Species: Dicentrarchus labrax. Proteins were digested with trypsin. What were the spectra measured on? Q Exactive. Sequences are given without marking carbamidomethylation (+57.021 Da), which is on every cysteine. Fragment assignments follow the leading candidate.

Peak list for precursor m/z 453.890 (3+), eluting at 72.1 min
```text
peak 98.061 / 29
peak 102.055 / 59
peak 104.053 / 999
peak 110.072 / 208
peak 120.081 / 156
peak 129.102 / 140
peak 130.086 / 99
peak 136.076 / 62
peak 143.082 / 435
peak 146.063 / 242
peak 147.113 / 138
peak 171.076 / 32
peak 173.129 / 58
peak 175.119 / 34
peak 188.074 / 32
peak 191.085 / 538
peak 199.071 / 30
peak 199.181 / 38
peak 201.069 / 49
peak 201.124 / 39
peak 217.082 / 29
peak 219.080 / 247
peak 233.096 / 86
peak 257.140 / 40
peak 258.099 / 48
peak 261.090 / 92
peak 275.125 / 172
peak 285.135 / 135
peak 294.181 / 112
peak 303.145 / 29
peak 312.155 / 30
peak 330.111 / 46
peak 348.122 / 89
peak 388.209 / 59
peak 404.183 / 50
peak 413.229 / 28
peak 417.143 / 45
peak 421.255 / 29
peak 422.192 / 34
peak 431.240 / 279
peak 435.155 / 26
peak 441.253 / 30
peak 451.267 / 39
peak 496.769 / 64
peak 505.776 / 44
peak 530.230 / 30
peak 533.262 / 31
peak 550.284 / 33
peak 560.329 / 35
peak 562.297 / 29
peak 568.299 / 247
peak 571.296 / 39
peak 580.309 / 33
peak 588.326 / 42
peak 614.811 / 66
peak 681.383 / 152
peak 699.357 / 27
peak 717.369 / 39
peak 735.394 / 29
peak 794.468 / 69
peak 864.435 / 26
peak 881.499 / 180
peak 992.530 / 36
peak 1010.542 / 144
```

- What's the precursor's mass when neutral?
  With 1.00728 as the proton mass, (m/z − 1.00728) × 3 = 1358.648 Da.

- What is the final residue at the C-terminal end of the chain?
  Residue: lysine (K).

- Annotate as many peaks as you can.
  imm. E at 102.055, imm. M at 104.053, imm. H at 110.072, imm. F at 120.081, y1-H2O at 129.102, y1-NH3 at 130.086, y1 at 147.113, SL-CO internal at 173.129, a2 at 191.085, ES-H2O internal at 199.071, b2-H2O at 201.069, SL internal at 201.124, ES internal at 217.082, b2 at 219.080, ME-CO internal at 233.096, HF-CO internal at 257.140, ME internal at 261.090, HH internal at 275.125, HF internal at 285.135, y2 at 294.181, SME-H2O internal at 330.111, SME internal at 348.122, IHH internal at 388.209, y3-H2O at 413.229, HHF internal at 422.192, y3 at 431.240, SMES internal at 435.155, y7^2 at 441.253, SLIH internal at 451.267, y8-H2O^2 at 496.769, y8^2 at 505.776, y4 at 568.299, y9^2 at 571.296, y10^2 at 614.811, y5 at 681.383, y6 at 794.468, y7 at 881.499, y8-H2O at 992.530, y8 at 1010.542

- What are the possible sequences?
  MSMESLIHHFK (prob. 99%)

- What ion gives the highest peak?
  For m/z 104.053, the assignment is imm. M: the immonium ion of methionine.